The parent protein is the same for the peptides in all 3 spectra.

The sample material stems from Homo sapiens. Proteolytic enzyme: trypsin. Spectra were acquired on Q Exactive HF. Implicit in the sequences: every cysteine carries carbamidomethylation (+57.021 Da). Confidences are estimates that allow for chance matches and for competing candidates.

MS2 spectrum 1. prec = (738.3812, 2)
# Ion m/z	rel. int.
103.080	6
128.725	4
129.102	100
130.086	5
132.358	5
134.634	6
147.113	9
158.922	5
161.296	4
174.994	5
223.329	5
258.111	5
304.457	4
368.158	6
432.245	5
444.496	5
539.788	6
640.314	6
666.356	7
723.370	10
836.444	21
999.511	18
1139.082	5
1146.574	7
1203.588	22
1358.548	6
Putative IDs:
  SGKGFYIYQEGVK	99%
Fragment assignments: 147.113 -> y1, 432.245 -> y4, 723.370 -> y6, 836.444 -> y7, 999.511 -> y8, 1146.574 -> y9, 1203.588 -> y10, 666.356 -> y11 2+, 640.314 -> b6, 129.102 -> y1-H2O, 130.086 -> y1-NH3, 368.158 -> int. GFY

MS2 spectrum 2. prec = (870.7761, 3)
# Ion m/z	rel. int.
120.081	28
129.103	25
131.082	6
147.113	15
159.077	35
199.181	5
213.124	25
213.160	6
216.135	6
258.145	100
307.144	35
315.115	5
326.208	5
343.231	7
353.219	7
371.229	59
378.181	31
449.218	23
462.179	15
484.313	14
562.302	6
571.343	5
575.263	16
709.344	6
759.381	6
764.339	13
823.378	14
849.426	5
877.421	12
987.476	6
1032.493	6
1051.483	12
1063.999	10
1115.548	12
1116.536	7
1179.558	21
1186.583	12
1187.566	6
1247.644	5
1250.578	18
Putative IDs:
  SAVLISSKPGCFIAGADINM[+15.9949]LAACK	99%
Fragment assignments: 147.113 -> y1, 307.144 -> y2, 378.181 -> y3, 449.218 -> y4, 562.302 -> y5, 709.344 -> y6, 823.378 -> y7, 1051.483 -> y9, 1179.558 -> y11, 1250.578 -> y12, 1063.999 -> y20 2+, 159.077 -> b2, 258.145 -> b3, 371.229 -> b4, 484.313 -> b5, 571.343 -> b6, 1247.644 -> b12, 129.103 -> y1-H2O, 759.381 -> y7-CH4SO, 1115.548 -> y11-CH4SO, 1186.583 -> y12-CH4SO, 353.219 -> b4-H2O, 131.082 -> a2, 213.160 -> int. VL, 216.135 -> int. SK, 315.115 -> int. PGC, 462.179 -> int. PGCF, 575.263 -> int. PGCFI, 120.081 -> immonium F

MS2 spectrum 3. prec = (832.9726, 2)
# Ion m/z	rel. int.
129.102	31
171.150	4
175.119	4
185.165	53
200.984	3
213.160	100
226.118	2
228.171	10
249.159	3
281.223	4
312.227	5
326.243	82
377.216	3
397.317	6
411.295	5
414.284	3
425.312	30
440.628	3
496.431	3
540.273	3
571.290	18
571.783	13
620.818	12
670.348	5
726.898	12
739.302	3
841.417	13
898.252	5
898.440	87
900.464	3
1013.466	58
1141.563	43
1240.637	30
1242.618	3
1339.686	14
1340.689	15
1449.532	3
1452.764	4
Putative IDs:
  VIIVVKDGPGFYTTR	99%
Fragment assignments: 175.119 -> y1, 377.216 -> y3, 540.273 -> y4, 841.417 -> y7, 898.440 -> y8, 1013.466 -> y9, 1141.563 -> y10, 571.290 -> y10 2+, 1240.637 -> y11, 620.818 -> y11 2+, 1339.686 -> y12, 670.348 -> y12 2+, 1452.764 -> y13, 726.898 -> y13 2+, 213.160 -> b2, 326.243 -> b3, 425.312 -> b4, 185.165 -> a2, 397.317 -> a4, 228.171 -> int. VK, 312.227 -> int. IVV, 1340.689 -> y12 M+1

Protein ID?
Trifunctional enzyme subunit alpha, mitochondrial (HADHA, P40939).

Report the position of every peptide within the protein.
SAVLISSKPGCFIAGADINMLAACK (87-111), VIIVVKDGPGFYTTR (535-549), SGKGFYIYQEGVK (632-644).

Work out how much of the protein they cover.
Residues covered: 53; residues in the protein: 763; coverage: 7%.